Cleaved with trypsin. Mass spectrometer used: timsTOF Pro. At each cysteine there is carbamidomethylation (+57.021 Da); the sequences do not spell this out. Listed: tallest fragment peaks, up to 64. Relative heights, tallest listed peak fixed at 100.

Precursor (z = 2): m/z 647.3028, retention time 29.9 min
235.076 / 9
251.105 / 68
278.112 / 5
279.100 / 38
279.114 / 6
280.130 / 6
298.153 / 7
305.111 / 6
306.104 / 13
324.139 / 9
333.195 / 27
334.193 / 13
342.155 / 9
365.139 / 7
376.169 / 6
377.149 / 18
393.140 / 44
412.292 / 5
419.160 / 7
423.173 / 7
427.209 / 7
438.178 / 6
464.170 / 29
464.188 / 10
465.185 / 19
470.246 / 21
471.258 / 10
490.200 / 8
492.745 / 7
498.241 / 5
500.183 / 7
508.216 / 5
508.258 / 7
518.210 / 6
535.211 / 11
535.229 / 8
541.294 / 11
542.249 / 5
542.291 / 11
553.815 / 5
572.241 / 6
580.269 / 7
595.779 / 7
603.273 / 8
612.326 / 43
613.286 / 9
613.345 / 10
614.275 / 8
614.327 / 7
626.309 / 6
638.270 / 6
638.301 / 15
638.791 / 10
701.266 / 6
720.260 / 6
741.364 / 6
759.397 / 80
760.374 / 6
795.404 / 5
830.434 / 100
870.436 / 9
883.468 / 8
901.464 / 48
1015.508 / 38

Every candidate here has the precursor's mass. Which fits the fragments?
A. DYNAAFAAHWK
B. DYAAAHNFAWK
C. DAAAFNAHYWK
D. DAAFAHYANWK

Answer: A
Matches (b and y ions) = 13 for A, 4 for B, 1 for C and 1 for D.

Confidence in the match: 99%
Assignments:
- 251.105: a2
- 278.112: internal YN
- 279.100: b2
- 298.153: y5-NH3^2+
- 333.195: y2
- 365.139: a3
- 393.140: b3
- 427.209: internal FAAH
- 464.170: b4
- 470.246: y3
- 508.258: y9^2+
- 535.211: b5
- 541.294: y4
- 612.326: y5
- 638.301: precursor-H2O^2+
- 638.791: precursor-NH3^2+
- 759.397: y6
- 830.434: y7
- 901.464: y8
- 1015.508: y9